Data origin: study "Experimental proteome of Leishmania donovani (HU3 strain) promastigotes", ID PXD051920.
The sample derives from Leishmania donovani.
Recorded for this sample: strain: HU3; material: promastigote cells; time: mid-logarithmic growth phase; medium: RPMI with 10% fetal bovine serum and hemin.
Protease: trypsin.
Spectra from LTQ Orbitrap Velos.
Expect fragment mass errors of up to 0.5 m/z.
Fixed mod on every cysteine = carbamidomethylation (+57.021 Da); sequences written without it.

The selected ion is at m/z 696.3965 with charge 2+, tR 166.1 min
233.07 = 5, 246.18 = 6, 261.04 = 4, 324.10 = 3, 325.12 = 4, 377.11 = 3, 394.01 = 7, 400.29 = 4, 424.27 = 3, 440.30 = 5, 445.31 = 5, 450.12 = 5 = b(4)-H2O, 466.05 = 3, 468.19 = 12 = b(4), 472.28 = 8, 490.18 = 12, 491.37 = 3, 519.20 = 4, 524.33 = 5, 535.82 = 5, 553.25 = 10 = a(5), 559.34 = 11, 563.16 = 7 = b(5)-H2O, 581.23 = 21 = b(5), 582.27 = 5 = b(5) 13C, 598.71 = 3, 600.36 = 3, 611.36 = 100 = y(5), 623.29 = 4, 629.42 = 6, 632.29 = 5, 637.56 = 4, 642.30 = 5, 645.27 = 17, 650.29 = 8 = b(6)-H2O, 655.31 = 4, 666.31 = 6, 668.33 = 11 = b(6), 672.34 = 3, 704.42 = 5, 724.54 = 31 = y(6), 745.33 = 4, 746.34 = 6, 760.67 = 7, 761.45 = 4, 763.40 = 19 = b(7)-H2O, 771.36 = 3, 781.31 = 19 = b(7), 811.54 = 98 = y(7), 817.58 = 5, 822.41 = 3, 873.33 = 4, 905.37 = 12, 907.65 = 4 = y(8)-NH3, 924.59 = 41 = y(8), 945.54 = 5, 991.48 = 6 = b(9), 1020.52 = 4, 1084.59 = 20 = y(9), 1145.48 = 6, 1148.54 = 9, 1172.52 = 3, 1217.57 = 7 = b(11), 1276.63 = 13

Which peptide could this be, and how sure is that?
* SGYCLSLPILIR: 99%

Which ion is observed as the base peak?
Ion y(5) is the peak at m/z 611.36: the last 5 residues (PILIR), charge 1+.

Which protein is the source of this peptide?
Cyclic nucleotide-binding domain containing protein, putative (CGC21_27405, A0A3Q8IHX4), residues 236 to 247 (shared; other genes: 2).